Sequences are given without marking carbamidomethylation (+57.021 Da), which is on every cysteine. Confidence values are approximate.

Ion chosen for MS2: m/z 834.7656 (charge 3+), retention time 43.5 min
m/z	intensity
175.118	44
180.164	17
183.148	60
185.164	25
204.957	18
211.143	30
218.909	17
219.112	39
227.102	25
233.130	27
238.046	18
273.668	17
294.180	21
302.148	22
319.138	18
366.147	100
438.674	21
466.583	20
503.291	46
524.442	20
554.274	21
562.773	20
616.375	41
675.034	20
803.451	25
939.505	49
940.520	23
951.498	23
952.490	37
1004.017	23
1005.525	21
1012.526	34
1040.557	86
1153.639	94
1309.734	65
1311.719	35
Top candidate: FAM[Oxidation]IPIFNNEGVITHWISIQR
Match confidence: 99%
Molecular formula: C116H176N30O30S
Calculated mass: 2501.2889 Da
Precursor error: -5.6 ppm
Share of listed intensity explained: 60%
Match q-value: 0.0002
Protein match: histidine kinase (Fjoh_4936, A5FA33)
Neutral mass: 2501.275 Da
Order not shown by the fragments: F1-A2, P5-E10, G11-V12, H15-W16, S18-Q20
Annotation:
- b3, 366.147
- y9, 1153.639
- y8, 1040.557
- y11, 1309.734
- internal-IP-CO, 183.148
- y7, 939.505
- y4, 503.291
- y1, 175.118
- y5, 616.375
- b2, 219.112
- y17²⁺, 1012.526
- internal-IP, 211.143
- y17-NH3²⁺, 1004.017
- b3-CH4SO, 302.148

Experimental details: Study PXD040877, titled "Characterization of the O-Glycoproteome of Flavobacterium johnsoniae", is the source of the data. Sample species: Flavobacterium johnsoniae UW101. Recorded for this sample: strain: UW101; material: soluble fraction; extract: SDS-PAGE gel bands, trypsin digest. The enzyme used for digestion was trypsin. MS/MS acquired on Orbitrap Fusion Lumos.